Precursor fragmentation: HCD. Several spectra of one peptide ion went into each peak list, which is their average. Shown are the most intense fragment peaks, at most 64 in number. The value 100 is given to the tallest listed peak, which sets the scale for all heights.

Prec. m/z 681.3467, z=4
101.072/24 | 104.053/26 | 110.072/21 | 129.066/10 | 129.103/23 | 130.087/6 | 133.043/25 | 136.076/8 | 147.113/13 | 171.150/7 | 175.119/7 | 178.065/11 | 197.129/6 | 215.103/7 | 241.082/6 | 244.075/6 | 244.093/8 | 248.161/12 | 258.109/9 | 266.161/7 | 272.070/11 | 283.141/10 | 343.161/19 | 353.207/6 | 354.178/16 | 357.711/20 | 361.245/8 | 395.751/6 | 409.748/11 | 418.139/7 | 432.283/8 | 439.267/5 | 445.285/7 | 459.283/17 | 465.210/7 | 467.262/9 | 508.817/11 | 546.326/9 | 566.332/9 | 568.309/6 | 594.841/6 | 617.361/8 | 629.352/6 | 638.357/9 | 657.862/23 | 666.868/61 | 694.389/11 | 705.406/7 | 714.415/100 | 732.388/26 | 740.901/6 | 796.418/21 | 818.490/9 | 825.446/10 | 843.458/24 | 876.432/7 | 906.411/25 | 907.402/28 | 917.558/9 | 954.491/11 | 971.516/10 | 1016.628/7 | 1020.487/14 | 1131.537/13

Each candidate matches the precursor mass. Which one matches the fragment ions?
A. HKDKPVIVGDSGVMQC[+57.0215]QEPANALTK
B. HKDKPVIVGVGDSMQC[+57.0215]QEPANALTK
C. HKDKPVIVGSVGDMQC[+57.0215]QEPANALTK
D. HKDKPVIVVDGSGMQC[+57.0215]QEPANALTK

HKDKPVIVVDGSGMQC[+57.0215]QEPANALTK, listed as D. Matched b and y ions stand at 22 for A, 22 for B, 22 for C and 27 for D.

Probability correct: 0.99
Marked peaks: {"101.072": "immonium Q", "104.053": "immonium M", "110.072": "immonium H", "129.103": "y1-H2O", "130.087": "y1-NH3", "133.043": "immonium C(cam)", "147.113": "y1", "197.129": "int PV", "215.103": "int VD", "248.161": "y2", "258.109": "int QE", "266.161": "b2", "283.141": "int PAN", "353.207": "b6++", "354.178": "int PANA", "357.711": "y7++", "361.245": "y3", "409.748": "b7++", "418.139": "int C[+57.0215]QE", "432.283": "y4", "459.283": "b8++", "467.262": "int PANAL", "508.817": "b9++", "546.326": "y5", "566.332": "b10++", "568.309": "int PANALT", "594.841": "b11++", "617.361": "y6", "629.352": "b12-H2O++", "638.357": "b12++", "657.862": "b13-H2O++", "666.868": "b13++", "705.406": "b6", "714.415": "y7", "732.388": "b14++", "796.418": "b15++", "818.490": "b7", "825.446": "y8-H2O", "843.458": "y8", "876.432": "b16++", "917.558": "b8", "954.491": "y9-NH3", "971.516": "y9", "1016.628": "b9", "1131.537": "y10"}